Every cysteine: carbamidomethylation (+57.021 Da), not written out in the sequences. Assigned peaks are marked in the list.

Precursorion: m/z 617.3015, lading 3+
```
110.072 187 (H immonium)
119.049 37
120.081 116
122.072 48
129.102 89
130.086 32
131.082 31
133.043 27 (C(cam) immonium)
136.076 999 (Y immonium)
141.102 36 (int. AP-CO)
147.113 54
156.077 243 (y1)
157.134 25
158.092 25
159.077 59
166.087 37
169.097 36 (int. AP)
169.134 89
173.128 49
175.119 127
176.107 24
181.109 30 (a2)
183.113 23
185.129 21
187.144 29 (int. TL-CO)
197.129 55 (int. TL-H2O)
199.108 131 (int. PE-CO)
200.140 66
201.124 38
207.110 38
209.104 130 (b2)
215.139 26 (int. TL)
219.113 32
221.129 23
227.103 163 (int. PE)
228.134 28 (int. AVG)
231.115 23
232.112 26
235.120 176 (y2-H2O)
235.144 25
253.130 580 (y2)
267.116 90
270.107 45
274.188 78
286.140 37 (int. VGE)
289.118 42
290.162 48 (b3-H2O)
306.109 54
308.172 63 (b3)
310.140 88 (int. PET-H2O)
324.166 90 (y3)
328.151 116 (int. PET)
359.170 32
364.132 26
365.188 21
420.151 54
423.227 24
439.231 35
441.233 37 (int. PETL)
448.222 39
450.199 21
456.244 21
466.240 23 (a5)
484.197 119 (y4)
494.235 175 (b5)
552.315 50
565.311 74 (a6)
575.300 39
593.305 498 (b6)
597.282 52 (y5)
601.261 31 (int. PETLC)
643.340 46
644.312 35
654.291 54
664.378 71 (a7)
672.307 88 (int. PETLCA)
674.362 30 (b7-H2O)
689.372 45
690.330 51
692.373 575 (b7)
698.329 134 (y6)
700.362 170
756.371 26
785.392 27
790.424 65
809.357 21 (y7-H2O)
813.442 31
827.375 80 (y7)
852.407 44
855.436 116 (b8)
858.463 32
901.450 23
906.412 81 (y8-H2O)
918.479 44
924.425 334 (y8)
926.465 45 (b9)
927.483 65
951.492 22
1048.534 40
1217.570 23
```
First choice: HAVGEVVYAPETLCAPH - 99%
Mods: only the fixed ones
Calculated mass: 1848.8829 Da
Precursor mass error: -0.1 ppm
Backbone bonds with an ion: 14 of 16
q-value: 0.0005
Source protein: LOW QUALITY PROTEIN: transmembrane protein 131 (LOC118270994, A0A9R0ELB0)
Species: Spodoptera frugiperda
Precursor neutral mass: 1848.883 Da
Cleavage: one end was not made by the enzyme

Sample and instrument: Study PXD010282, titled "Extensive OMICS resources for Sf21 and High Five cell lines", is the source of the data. Organisms in this study: Spodoptera frugiperda and Trichoplusia ni. The sample: strain: Sf21; material: cells; extract: tryptic peptides, high pH reversed-phase prefractionated; method: MaxQuant Andromeda peak list, HCD FTMS. Digestion protease: trypsin. Peaks come from MaxQuant's processed lists, in which most multiply charged fragments are given as 1+.